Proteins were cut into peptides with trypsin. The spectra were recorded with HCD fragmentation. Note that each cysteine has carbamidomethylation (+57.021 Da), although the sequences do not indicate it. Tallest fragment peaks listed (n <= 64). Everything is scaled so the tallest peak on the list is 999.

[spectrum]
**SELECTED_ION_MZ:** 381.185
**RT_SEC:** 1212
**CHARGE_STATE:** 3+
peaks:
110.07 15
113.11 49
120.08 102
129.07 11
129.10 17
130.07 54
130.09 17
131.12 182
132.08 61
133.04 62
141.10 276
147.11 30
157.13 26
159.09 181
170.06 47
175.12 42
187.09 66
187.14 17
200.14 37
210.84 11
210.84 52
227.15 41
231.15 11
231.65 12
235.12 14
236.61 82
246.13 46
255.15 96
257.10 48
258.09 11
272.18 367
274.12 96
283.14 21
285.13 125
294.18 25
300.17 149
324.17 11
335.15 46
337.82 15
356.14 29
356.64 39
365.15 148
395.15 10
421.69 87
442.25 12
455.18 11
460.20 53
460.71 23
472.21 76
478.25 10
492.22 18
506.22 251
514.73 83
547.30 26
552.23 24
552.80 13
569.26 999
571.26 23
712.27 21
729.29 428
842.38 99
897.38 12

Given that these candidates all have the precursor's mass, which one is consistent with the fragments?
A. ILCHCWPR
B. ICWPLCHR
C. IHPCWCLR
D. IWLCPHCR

Candidate D: IWLCPHCR. Matching the b and y ions to the spectrum gives 3 for A, 6 for B, 2 for C and 12 for D.

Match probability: 0.99
Fragment assignments: 175.12 y1; 335.15 y2; 472.21 y3; 236.61 y3^2; 569.26 y4; 285.13 y4^2; 729.29 y5; 365.15 y5^2; 842.38 y6; 421.69 y6^2; 514.73 y7^2; 300.17 b2; 455.18 y3-17; 552.23 y4-17; 712.27 y5-17; 356.64 y5-17^2; 506.22 y7-17^2; 272.18 a2; 235.12 internal PH; 246.13 internal LC-28; 258.09 internal CP; 274.12 internal LC; 395.15 internal CPH; 460.20 internal WLC; 110.07 Imm-H; 133.04 Imm-C(cam); 159.09 Imm-W